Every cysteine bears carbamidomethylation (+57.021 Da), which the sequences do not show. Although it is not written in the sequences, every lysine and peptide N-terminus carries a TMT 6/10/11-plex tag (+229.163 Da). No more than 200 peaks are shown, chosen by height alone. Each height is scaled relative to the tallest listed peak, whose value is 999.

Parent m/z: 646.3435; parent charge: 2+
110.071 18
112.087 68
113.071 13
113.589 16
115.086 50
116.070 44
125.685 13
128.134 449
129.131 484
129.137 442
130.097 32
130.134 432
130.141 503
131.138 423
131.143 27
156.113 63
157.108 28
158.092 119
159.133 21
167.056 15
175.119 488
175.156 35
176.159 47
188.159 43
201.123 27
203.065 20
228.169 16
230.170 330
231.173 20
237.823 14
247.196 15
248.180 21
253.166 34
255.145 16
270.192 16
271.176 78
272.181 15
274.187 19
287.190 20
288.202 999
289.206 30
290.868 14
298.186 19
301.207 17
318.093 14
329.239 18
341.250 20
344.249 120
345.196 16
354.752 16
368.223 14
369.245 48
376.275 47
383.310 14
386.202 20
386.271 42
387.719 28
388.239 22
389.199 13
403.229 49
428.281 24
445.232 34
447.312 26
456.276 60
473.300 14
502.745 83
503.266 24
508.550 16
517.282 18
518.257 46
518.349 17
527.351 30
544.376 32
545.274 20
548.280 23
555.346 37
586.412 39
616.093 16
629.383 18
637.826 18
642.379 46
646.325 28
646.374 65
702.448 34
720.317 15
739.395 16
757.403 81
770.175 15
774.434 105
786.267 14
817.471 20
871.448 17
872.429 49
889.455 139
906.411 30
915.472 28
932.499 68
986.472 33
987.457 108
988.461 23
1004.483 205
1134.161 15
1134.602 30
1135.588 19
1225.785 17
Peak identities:
mz,ion
175.119,y1 +R
288.202,y2 +I
403.229,y3 +D
518.257,y4 +N[Deamidated]
720.317,y6 +SD
906.411,y8 +SV
386.271,b1 +R
473.300,b2 +S
774.434,b5 +VSD
387.719,b5²⁺
889.455,b6 +N[Deamidated]
445.232,b6²⁺
1004.483,b7 +D
502.745,b7²⁺
157.108,y1-H2O
158.092,y1-NH3
270.192,y2-H2O
271.176,y2-NH3
386.202,y3-NH3
456.276,b2-NH3
555.346,b3-NH3
642.379,b4-NH3
757.403,b5-NH3
871.448,b6-H2O
872.429,b6-NH3
986.472,b7-H2O
987.457,b7-NH3
544.376,a3
637.826,precursor-NH3²⁺
203.065,internal-SD
318.093,internal-SDN[Deamidated]
112.087,imm(R-NH3)
230.170,intact tag
128.134,reporter ion
129.131,reporter ion
129.137,reporter ion
130.134,reporter ion
130.141,reporter ion
131.138,reporter ion
131.143,reporter ion
231.173,intact tag 13C
272.181,y2-NH3 13C
289.206,y2 13C
988.461,b7-NH3 13C
Assignment: RSVSDN[Deamidated]DIR 0.99
Formula: C49[13C]4H91N16[15N]O20
Theoretical neutral mass: 1290.6731 Da
Protein match: Transitional endoplasmic reticulum ATPase (VCP, P55072)
Residues: 745-753
Residues whose order the peaks leave open: S4-D5

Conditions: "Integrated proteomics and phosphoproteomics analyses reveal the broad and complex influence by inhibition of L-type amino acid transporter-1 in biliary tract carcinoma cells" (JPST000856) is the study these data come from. Species sampled: Homo sapiens. Cells treated with JPH203 for 1 day; proteins digested, TMT-labelled, phosphopeptides enriched by immobilized metal affinity chromatography (IMAC) or whole proteome analysed; fractionated; LC-MS/MS on Q Exactive with MS2-based TMT quantitation. Recorded for this sample: strain: KKU-213; material: biliary tract cancer cells; extract: whole proteome. Enzyme used for proteolysis: trypsin. Acquired on Q Exactive.